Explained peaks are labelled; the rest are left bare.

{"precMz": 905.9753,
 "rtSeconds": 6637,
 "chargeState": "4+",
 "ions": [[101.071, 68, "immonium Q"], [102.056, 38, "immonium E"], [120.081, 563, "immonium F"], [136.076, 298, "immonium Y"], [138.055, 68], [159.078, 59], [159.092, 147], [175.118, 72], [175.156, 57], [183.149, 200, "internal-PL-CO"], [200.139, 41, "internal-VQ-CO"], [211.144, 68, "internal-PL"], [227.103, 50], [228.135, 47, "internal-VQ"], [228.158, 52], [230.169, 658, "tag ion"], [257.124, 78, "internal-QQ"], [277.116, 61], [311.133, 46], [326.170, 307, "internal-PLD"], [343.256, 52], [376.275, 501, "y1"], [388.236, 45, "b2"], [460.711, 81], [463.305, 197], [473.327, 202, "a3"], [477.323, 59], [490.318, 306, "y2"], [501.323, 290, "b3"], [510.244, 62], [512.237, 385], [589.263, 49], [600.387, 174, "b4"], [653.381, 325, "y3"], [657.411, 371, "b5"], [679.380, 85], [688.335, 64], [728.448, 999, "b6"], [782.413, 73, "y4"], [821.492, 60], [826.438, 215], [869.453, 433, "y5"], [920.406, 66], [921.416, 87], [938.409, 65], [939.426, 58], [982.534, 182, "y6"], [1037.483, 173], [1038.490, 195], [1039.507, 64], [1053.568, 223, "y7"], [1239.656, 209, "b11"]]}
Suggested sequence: [+229.1629]-SALVGAPLDADVNEEGVQQALNFALSEYNK[+229.1629] - 90%
Calculated mass: 3619.8776 Da
Mass error: -1.5 ppm
Explained intensity: 72%
Protein: Cystatin C (CST3, D5MTH1)
Location: 34-63
Precursor neutral mass: 3619.872 Da
Order not shown by the fragments: S1-A2, P7-D11, V12-F23

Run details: The sample was sourced from Felis catus. Sample conditions: material: serum. Cleaved with trypsin. These spectra were measured on Q Exactive.